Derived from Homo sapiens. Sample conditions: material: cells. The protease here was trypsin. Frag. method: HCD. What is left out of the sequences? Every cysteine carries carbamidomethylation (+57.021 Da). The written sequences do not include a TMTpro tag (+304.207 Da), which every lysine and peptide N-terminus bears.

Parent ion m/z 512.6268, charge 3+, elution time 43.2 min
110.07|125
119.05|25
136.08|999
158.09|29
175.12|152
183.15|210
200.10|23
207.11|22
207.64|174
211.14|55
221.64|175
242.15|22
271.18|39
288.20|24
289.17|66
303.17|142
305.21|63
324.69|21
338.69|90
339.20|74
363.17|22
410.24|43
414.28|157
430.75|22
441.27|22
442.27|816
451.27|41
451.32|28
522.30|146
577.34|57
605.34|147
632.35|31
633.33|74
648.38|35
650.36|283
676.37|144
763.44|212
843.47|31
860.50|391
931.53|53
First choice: HYAPLQAYLR
P(correct): 99%
Modifications: only the fixed ones | Monoisotopic mass: 1534.8581 Da | Error: +0.3 ppm | Matched intensity: 93% | Cleavages seen: 9 of 9 | Protein match: E1A-binding protein p400 (EP400, Q96L91) | Position in protein: 410-419 | Species: Homo sapiens
Interpreted peaks:
110.07	H immonium
136.08	Y immonium
158.09	y1-NH3
175.12	y1
183.15	int PL-CO
200.10	int QA
211.14	int PL
221.64	b1^2
242.15	int LQ
271.18	y2-NH3
288.20	y2
303.17	b2^2
305.21	intact tag
338.69	b3^2
339.20	int PLQ
363.17	int QAY
410.24	int APLQ
414.28	a1
430.75	y7^2
442.27	b1
451.27	y3
522.30	y4
577.34	a2
605.34	b2
633.33	y5-NH3
648.38	a3
650.36	y5
676.37	b3
763.44	y6
843.47	y7-NH3
860.50	y7
931.53	y8